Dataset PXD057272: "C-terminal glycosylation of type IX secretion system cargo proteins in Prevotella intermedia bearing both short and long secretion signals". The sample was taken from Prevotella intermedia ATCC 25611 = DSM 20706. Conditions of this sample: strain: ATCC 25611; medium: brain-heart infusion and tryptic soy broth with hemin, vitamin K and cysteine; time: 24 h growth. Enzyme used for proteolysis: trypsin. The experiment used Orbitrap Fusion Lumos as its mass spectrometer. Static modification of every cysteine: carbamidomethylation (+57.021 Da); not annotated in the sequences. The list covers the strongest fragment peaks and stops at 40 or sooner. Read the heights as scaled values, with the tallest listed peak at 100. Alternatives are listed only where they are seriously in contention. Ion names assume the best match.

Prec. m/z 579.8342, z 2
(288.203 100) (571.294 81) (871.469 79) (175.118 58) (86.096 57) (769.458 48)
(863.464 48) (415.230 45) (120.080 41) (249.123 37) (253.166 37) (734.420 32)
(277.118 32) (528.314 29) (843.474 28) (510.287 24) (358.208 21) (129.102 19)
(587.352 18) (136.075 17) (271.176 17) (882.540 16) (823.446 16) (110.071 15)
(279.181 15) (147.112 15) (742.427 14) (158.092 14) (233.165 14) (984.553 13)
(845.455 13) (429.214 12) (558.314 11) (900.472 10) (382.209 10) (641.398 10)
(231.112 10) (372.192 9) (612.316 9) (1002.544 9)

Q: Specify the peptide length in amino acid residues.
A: Length: 9 residues.

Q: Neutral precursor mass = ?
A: Applying (m/z − 1.00728) × 2 yields 1157.654 Da.

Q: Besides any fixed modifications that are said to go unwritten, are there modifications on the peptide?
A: Yes. Modification entry: an acetaldehyde adduct on the N-terminus.

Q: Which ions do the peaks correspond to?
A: 86.096 -> imm(L/I), 120.080 -> imm(F), 158.092 -> y1-NH3, 175.118 -> y1, 249.123 -> internal EF-CO, 271.176 -> y2-NH3, 277.118 -> internal EF, 279.181 -> b2-NH3, 288.203 -> y2, 510.287 -> y8^2, 587.352 -> y5, 612.316 -> b5-NH3, 734.420 -> y6, 742.427 -> b6, 843.474 -> a7, 845.455 -> y7-H2O, 863.464 -> y7, 871.469 -> b7, 984.553 -> b8, 1002.544 -> y8-NH3

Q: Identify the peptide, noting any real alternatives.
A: [Delta:H(2)C(2)]-LREFGLELR [0.85]

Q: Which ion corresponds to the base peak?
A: m/z 288.203 corresponds to y2, i.e. the last 2 residues (LR), charge 1+.

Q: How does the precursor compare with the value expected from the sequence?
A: Computed m/z 579.8351, giving -1.6 ppm error.

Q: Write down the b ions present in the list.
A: b6, b7 and b8.